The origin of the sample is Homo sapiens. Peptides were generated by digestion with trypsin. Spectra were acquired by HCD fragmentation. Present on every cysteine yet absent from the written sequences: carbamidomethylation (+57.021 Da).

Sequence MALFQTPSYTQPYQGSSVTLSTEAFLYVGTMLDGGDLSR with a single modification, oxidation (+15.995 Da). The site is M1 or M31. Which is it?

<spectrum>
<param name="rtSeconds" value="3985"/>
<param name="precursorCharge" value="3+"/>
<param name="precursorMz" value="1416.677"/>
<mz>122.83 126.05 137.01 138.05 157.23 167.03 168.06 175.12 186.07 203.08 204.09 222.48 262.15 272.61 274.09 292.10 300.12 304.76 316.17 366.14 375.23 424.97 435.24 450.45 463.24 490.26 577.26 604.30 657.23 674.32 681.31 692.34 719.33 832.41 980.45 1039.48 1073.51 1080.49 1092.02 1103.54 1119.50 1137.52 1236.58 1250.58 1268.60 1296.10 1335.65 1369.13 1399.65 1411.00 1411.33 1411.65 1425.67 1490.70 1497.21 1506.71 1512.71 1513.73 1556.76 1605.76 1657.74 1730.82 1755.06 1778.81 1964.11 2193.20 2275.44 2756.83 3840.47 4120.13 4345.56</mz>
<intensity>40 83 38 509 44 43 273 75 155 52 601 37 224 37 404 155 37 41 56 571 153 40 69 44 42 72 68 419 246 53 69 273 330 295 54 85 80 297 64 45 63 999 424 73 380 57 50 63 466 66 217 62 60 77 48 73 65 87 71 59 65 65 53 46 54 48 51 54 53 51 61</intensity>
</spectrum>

Answer: M31 (MALFQTPSYTQPYQGSSVTLSTEAFLYVGTM(+15.99)LDGGDLSR). Placement on M31 fits y11 at 1137.52, y12 at 1236.58 and y13 at 1399.65; placement on M1 does not.

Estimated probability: 99%
Peaks accounted for:
ion	m/z
y1	175.12
b2	203.08
y2	262.15
b3	316.17
y3	375.23
a4	435.24
b4	463.24
y4	490.26
internal PSYTQ	577.26
y6	604.30
b6-H2O	674.32
b6	692.34
y7	719.33
y8	832.41
b9	1039.48
y11-CH4SO	1073.51
y10	1080.49
y11-H2O	1119.50
y11	1137.52
y12	1236.58
b11-H2O	1250.58
b11	1268.60
y13-CH4SO	1335.65
y13	1399.65
prec-NH3+++	1411.00
prec-NH3+++ 13C	1411.33
y28++	1490.70
y14	1512.71
y14 13C	1513.73
y16	1730.82
y33++	1778.81